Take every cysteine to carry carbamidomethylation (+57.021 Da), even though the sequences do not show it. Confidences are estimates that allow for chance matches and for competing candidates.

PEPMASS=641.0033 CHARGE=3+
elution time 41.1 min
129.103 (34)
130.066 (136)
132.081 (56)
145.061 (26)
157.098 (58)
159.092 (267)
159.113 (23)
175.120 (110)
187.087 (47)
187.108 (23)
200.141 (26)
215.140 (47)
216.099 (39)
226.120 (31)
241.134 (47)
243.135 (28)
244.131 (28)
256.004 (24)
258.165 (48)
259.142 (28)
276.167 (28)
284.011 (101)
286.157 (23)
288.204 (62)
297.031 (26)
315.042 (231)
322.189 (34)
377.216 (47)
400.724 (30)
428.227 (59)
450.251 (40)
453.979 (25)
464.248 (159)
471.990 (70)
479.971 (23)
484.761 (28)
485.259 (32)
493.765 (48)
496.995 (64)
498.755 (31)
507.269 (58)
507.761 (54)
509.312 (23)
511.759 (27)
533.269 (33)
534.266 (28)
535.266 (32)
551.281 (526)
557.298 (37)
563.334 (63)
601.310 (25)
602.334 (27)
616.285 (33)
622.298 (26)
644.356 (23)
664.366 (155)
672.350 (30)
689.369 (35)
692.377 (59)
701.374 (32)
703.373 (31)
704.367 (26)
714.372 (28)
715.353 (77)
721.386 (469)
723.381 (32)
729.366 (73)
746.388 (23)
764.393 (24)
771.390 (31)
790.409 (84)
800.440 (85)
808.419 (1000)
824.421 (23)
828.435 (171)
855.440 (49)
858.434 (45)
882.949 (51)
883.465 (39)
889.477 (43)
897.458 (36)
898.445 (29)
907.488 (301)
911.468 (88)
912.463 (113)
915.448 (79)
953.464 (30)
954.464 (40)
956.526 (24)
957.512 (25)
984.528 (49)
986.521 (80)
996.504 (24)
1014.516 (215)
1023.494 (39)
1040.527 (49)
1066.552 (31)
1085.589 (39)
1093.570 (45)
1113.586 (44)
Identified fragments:
129.103,a2
145.061,int. GS
157.098,b2
159.092,Imm-W
159.113,int. VS-28
175.120,y1
187.108,int. VS
226.120,b3-18
244.131,b3
259.142,y2-17
276.167,y2
286.157,int. WV
377.216,y3
464.248,y4
498.755,b10-18^2+
507.761,b10^2+
533.269,y5-18
551.281,y5
557.298,b11^2+
601.310,b7
664.366,y6
703.373,y7-18
704.367,y7-17
715.353,b8
721.386,y7
790.409,y8-18
800.440,a9
808.419,y8
828.435,b9
889.477,y9-18
907.488,y9
911.468,y18^2+
986.521,a10
996.504,b10-18
1014.516,b10
1085.589,a11
1093.570,y10
1113.586,b11
Sequences that fit:
1) VGSGSGRNLWVSGLSSTTR (very high)
Modifications: none
Theoretical neutral mass: 1919.9813 Da
Cleavages seen: 15 of 18
Measured neutral mass: 1919.988 Da
Residues the ladder does not order: G4-R7

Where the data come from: Organism(s): Homo sapiens. Enzymatic digestion was performed using trypsin. Fragmentation: HCD.